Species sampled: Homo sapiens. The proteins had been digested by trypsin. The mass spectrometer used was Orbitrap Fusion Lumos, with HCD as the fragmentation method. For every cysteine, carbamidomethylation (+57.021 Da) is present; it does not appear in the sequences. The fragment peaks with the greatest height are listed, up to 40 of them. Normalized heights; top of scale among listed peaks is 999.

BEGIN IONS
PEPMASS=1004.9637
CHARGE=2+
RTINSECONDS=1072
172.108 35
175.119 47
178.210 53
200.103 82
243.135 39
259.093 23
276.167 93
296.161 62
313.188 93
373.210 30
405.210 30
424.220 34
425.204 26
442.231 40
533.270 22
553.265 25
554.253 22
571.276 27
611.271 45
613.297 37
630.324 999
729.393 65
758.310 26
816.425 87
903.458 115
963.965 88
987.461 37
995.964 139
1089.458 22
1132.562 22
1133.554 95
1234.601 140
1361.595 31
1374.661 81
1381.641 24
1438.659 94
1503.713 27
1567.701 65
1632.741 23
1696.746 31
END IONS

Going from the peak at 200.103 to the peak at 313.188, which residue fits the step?
That is a gap of 113.085, so it matches leucine or isoleucine (L/I) (residue mass 113.084).

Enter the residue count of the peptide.
Its length is 18 residues.

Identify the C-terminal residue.
Arginine (R)

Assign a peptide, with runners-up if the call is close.
QALEEGM(ox)TQ(deam)TSSVPQETR [0.95]

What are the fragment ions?
y5: 630.32
y11: 1234.60
precursor-H2O++: 995.96
y8: 903.46
y10: 1133.55
y13: 1438.66
y2: 276.17
b3: 313.19
y7: 816.43
b2: 200.10
y13-CH4SO: 1374.66
y6: 729.39
y14: 1567.70
b3-NH3: 296.16
y1: 175.12
b6-NH3: 611.27
b4: 442.23
LE internal: 243.14
y5-NH3: 613.30
a2: 172.11
b4-H2O: 424.22
b13-H2O: 1361.60
y15: 1696.75
y3: 405.21
b5: 571.28
b4-NH3: 425.20
b7-NH3: 758.31
b5-H2O: 553.27
y12: 1381.64
y15-CH4SO: 1632.74
EE internal: 259.09
b10-NH3: 1089.46
y4: 533.27
b5-NH3: 554.25

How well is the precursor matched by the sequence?
The theoretical m/z is 1004.9600, which gives an error of +3.6 ppm.

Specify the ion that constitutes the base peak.
The identity of the m/z 630.324 peak is y5: the last 5 residues (PQETR), charge 1+.

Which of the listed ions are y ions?
y1, y2, y3, y4, y5, y6, y7, y8, y10, y11, y12, y13, y14 and y15.

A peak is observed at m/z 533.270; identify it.
At m/z 533.270 the ion is y4, which denotes the last 4 residues (QETR), charge 1+.